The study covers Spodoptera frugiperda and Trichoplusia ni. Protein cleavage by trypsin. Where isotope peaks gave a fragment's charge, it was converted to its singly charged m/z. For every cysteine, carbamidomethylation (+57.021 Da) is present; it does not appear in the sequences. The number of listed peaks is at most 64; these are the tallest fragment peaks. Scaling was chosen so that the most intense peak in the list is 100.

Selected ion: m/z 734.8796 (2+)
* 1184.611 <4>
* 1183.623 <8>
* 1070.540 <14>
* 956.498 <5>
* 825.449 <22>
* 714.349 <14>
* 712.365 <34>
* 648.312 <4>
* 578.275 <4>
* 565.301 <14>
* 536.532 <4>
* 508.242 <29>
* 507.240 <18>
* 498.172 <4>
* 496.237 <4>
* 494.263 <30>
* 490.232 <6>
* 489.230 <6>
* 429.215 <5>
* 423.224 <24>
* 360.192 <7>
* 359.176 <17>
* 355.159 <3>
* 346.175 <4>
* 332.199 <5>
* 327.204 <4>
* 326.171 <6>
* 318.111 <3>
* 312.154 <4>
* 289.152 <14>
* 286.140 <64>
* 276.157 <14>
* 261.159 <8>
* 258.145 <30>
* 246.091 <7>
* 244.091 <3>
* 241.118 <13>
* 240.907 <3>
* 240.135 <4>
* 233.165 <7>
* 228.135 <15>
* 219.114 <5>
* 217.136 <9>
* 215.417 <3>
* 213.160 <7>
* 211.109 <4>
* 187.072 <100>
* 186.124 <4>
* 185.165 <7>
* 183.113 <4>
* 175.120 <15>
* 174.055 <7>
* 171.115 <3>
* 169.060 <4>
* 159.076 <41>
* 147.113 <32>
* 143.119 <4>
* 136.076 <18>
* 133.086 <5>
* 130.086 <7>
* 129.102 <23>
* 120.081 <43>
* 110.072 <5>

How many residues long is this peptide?
Residue count: 13.

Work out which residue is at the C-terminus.
Lysine, written K.

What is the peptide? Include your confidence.
DAVLNMLFAAFEK [99%]

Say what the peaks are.
  147.113 y1
  276.157 y2
  423.224 y3
  494.263 y4
  565.301 y5
  712.365 y6
  825.449 y7
  956.498 y8
  1070.540 y9
  1183.623 y10
  187.072 b2
  286.140 b3
  129.102 y1-H2O
  130.086 y1-NH3
  169.060 b2-H2O
  496.237 b5-NH3
  159.076 a2
  258.145 a3
  185.165 internal VL-CO
  213.160 internal VL
  219.114 internal FA
  228.135 internal LN
  233.165 internal LF-CO
  246.091 internal NM
  261.159 internal LF
  327.204 internal VLN
  332.199 internal LFA
  359.176 internal LNM
  120.081 immonium F

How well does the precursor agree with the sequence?
Expected m/z 734.8789; deviation +1.0 ppm.

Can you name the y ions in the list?
y1, y2, y3, y4, y5, y6, y7, y8, y9 and y10.

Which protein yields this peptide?
General transcription factor IIF subunit 2 (LOC118273001, A0A9R0D9X4, Spodoptera frugiperda), residues 191 to 203.